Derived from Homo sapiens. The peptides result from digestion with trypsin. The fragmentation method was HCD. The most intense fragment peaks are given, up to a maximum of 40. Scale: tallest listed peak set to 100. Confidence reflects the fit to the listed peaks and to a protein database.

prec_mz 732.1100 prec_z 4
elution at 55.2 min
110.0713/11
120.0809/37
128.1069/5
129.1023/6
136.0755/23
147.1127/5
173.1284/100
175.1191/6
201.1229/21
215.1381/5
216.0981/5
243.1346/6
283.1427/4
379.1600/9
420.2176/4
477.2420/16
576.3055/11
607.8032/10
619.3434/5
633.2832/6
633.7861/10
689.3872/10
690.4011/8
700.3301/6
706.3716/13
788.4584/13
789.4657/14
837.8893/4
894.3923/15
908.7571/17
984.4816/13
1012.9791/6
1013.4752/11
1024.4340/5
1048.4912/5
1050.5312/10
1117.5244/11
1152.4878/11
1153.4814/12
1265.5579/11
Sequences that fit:
#1 SISQYLHAGPPVYFVLEEGHDYTSSK at M+1 (prob. 0.90)
Mods: none
Molecular formula: C134H194N32O42
Cleavages seen: 10 of 25
Protein match: NPC intracellular cholesterol transporter 1 (NPC1, O15118)
Protein positions: 878-903
Taxon: Homo sapiens
Precursor neutral mass: 2924.411 Da (M+1 peak)
Order not shown by the fragments: S1-I2, S3-H7, Y13-V15, G19-S25
Matched peaks:
* 110.0713 = imm(H)
* 120.0809 = imm(F)
* 129.1023 = y1-H2O
* 136.0755 = imm(Y)
* 147.1127 = y1
* 173.1284 = a2
* 201.1229 = b2
* 215.1381 = internal LE-CO
* 216.0981 = internal SQ
* 243.1346 = internal LE
* 379.1600 = internal SQY
* 576.3055 = b11++
* 633.2832 = y11++
* 633.7861 = y11++ M+1
* 837.8893 = y14++
* 894.3923 = y8
* 908.7571 = y24+++
* 984.4816 = y17++
* 1012.9791 = y18++
* 1013.4752 = y18++ M+1
* 1048.4912 = y19++
* 1152.4878 = y10
* 1153.4814 = y10 M+1
* 1265.5579 = y11